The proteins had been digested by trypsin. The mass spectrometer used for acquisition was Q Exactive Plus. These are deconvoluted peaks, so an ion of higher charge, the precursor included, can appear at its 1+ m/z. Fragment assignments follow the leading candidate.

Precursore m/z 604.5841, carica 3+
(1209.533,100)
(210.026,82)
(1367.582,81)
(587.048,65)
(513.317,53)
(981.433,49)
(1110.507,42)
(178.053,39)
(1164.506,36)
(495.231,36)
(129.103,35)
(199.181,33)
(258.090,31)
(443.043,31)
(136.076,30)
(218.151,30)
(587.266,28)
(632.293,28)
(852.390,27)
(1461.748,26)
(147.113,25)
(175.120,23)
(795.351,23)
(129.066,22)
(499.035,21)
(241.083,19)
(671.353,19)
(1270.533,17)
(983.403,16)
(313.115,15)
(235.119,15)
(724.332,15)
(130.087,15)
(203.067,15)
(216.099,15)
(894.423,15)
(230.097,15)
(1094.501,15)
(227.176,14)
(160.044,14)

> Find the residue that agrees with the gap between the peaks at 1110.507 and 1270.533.
A difference of 160.026 is observed; it matches cysteine (C) with carbamidomethylation, residue mass 160.031.

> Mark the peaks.
1367.582	y12
1110.507	y10
495.231	y5
136.076	imm Y
632.293	y6
795.351	y7
129.066	b2
1270.533	y11
313.115	b4-H2O
216.099	b3
894.423	y8

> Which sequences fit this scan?
GASDNPC[+57.0215]SEVYHGPHAN (0.99)